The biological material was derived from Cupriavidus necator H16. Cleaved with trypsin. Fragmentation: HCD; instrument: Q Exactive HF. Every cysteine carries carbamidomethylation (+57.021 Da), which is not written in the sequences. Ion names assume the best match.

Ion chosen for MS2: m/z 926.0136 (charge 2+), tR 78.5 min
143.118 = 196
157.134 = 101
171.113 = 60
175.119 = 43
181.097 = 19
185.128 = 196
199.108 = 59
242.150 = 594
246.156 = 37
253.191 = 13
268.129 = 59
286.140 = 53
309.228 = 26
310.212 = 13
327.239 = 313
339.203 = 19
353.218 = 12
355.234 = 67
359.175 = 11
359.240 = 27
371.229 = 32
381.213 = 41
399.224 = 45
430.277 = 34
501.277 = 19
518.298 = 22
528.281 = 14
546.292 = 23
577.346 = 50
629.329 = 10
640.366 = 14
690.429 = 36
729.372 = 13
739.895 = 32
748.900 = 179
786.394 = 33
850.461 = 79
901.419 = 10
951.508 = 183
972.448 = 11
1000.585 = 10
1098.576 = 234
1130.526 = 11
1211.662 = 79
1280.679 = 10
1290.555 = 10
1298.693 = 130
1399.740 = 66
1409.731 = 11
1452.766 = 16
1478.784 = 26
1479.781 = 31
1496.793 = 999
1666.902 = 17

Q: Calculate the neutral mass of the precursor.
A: 1850.013 Da [(m/z − 1.00728) × 2].

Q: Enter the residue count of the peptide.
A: 17 residues.

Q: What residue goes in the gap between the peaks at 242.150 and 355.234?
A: The gap equals 113.084 and corresponds to leucine or isoleucine (L/I), which has a residue mass of 113.084.

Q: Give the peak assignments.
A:
y1 175.119
y2 246.156
y3 359.240
y4 430.277
y5 577.346
y6 690.429
y7 850.461
y8 951.508
y9 1098.576
y10 1211.662
y11 1298.693
y12 1399.740
y13 1496.793
y13++ 748.900
y15 1666.902
b2 185.128
b3 242.150
b4 355.234
b7 640.366
y11-H2O 1280.679
y13-H2O 1478.784
y13-H2O++ 739.895
a2 157.134
a4 327.239
int(LG-CO) 143.118
int(LG) 171.113
int(PT-H2O) 181.097
int(PT) 199.108
int(PTS-H2O) 268.129
int(PTS) 286.140
int(IPTS) 399.224
int(PTSLF) 546.292
y13-H2O iso1 1479.781

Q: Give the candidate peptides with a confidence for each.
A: ALGIPTSLFTCIFALAR, 99%

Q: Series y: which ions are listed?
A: y1, y2, y3, y4, y5, y6, y7, y8, y9, y10, y11, y12, y13 and y15.

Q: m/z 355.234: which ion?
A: What appears at m/z 355.234 is b4, namely the first 4 residues (ALGI), charge 1+.

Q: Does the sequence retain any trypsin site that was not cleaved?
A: Missed sites: 0.

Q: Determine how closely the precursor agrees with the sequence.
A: The theoretical value, m/z 926.0135, yields a relative error of +0.1 ppm.